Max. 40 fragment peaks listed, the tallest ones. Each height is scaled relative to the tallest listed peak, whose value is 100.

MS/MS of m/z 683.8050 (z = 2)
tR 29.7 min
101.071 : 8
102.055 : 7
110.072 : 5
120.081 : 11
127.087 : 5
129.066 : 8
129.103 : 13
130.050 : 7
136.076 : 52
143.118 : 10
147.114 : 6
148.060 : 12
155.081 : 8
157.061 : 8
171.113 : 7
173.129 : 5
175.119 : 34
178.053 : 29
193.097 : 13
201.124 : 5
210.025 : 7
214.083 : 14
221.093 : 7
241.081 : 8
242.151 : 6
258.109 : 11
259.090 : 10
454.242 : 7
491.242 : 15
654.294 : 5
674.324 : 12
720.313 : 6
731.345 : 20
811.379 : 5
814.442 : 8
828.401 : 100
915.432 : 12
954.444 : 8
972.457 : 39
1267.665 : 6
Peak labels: 175.119 -> y1 +R | 674.324 -> y5 | 731.345 -> y6 +G | 828.401 -> y7 +P | 915.432 -> y8 +S | 972.457 -> y9 +G | 811.379 -> y7-NH3 | 954.444 -> y9-H2O | 157.061 -> b2-H2O | 214.083 -> b3-H2O | 127.087 -> internal-PG-CO | 155.081 -> internal-PG | 193.097 -> internal-GY-CO | 221.093 -> internal-GY | 136.076 -> immonium Y
Leading candidate: SSGYGSPGPTWDR, 99%
Theoretical neutral mass: 1365.5949 Da
Mass error: +0.4 ppm
Cleavages seen: 6 of 12
Protein's organism: Mus musculus

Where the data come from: The origin of the sample is Mus musculus. Proteins were cut into peptides with trypsin. Spectrometer: Q Exactive HF.